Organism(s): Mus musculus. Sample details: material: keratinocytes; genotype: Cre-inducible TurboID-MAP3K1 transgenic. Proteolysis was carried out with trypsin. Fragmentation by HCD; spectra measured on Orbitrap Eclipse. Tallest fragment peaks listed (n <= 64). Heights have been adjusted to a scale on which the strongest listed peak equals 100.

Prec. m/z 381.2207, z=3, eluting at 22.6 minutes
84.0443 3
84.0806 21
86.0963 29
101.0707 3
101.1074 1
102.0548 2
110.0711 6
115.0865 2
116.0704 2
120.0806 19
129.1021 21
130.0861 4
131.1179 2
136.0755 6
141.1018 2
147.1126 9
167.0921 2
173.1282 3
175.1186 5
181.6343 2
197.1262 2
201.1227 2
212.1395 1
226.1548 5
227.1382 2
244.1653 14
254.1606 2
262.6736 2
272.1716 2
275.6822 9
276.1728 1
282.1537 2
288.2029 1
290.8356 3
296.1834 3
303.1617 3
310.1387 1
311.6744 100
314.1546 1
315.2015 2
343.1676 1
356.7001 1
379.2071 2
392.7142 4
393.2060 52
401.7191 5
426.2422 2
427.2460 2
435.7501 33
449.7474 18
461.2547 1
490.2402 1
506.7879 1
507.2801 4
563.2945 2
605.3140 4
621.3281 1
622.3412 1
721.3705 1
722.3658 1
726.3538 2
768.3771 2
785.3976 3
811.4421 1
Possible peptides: {"RRPPDYIPK": 0.99}
Modified residues: none; Elemental formula: C52H84N16O13; Calculated mass: 1140.6404 Da; Protein match: Afadin (Afdn, Q9QZQ1); Species: Mus musculus; Neutral mass: 1140.640 Da; Order not shown by the fragments: R1-P4
Fragment annotation:
m/z 147.1126: y1
m/z 244.1653: y2
m/z 254.1606: b4++
m/z 622.3412: b5
m/z 311.6744: b5++
m/z 785.3976: b6
m/z 393.2060: b6++
m/z 449.7474: b7++
m/z 129.1021: y1-H2O
m/z 130.0861: y1-NH3
m/z 226.1548: y2-H2O
m/z 227.1382: y2-NH3
m/z 296.1834: b2-NH3
m/z 605.3140: b5-NH3
m/z 303.1617: b5-NH3++
m/z 768.3771: b6-NH3
m/z 310.1387: internal PPD
m/z 84.0806: imm. K-NH3
m/z 86.0963: imm. L/I
m/z 101.1074: imm. K
m/z 136.0755: imm. Y